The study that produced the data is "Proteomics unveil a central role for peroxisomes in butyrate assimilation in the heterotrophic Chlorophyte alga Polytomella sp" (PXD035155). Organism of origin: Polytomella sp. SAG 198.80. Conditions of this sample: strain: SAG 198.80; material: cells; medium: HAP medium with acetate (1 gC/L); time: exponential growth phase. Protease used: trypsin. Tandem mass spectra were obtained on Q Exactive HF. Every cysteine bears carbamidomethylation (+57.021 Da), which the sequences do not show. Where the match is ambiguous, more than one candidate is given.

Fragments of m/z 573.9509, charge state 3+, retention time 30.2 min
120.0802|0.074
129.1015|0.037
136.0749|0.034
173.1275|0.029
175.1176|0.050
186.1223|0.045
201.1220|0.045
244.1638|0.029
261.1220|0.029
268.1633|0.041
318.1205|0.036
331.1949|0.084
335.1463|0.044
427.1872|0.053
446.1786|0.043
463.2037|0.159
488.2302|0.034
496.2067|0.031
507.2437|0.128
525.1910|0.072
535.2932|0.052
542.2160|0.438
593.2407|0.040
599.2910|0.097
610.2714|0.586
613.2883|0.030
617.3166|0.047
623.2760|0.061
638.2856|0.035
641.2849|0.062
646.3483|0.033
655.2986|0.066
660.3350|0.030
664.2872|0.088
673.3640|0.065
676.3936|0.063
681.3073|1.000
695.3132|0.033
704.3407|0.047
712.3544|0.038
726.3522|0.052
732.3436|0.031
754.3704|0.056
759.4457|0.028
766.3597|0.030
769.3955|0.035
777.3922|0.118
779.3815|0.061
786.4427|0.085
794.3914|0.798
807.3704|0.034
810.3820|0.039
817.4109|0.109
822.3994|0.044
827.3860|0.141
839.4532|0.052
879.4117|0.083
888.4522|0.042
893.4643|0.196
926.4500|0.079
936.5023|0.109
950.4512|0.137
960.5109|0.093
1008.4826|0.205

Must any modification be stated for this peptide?
No, nothing to report.

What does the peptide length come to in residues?
15 residues.

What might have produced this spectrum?
ATLPSNQDVLAFQCR (prob. 99%)

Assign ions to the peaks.
mz,ion
120.08,immonium F
175.12,y1
268.16,b3-H2O
318.12,y2-NH3
335.15,y2
427.19,internal PSNQ
446.18,y3-NH3
463.20,y3
542.22,internal PSNQD
593.24,y4-NH3
610.27,y4
641.28,internal PSNQDV
664.29,y5-NH3
681.31,y5
712.35,b7
794.39,y6
827.39,b8
893.46,y7
926.45,b9
1008.48,y8